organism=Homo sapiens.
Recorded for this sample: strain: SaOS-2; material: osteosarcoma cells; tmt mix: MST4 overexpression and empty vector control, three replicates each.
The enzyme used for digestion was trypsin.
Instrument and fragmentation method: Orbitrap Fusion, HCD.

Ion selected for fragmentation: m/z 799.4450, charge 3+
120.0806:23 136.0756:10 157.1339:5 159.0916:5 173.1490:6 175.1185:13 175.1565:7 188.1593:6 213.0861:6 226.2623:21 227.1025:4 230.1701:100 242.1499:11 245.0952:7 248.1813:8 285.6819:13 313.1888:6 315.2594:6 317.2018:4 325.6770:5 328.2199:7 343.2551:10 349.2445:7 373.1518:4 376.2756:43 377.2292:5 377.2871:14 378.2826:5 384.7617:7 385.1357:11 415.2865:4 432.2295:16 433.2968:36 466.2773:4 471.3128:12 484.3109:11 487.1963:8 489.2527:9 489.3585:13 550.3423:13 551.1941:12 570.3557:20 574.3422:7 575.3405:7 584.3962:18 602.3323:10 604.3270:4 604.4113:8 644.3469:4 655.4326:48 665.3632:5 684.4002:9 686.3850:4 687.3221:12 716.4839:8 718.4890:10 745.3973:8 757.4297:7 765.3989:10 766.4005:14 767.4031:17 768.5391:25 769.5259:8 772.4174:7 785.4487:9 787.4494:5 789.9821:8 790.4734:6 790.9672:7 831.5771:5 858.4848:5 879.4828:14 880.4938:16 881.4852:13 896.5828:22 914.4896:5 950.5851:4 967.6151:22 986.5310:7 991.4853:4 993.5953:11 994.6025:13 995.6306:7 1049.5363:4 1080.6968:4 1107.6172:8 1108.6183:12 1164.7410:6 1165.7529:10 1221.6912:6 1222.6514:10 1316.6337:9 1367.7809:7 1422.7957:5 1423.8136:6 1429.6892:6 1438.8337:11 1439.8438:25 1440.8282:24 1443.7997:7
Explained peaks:
y_1 +K[TMT6plex] 376.2756
y_2 +G 433.2968
y_3 +H 570.3557
y_3^2+ 285.6819
y_4 +N 684.4002
y_5 +T 785.4487
y_6 +E 914.4896
y_10 1316.6337
b_1 +[TMT6plex]-L 343.2551
b_2 +Q 471.3128
b_3 +L 584.3962
b_4 +A 655.4326
b_6 +LQ 896.5828
b_7 +A 967.6151
b_8 +L 1080.6968
y_2-H2O 415.2865
b_7-NH3 950.5851
a_1 315.2594
internal ALG 242.1499
internal QLA 313.1888
whole tag 230.1701
Candidates, best first:
1. [TMT6plex]-LQLALQALGSEEETNHGK[TMT6plex] 0.99
Formula: C98[13C]8H176N26[15N]2O34
Theoretical neutral mass: 2395.3113 Da
Error: +0.8 ppm
Intensity explained: 36%
Cleavages seen: 13 of 17
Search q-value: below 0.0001
Residues the ladder does not order: L5-Q6, G9-E12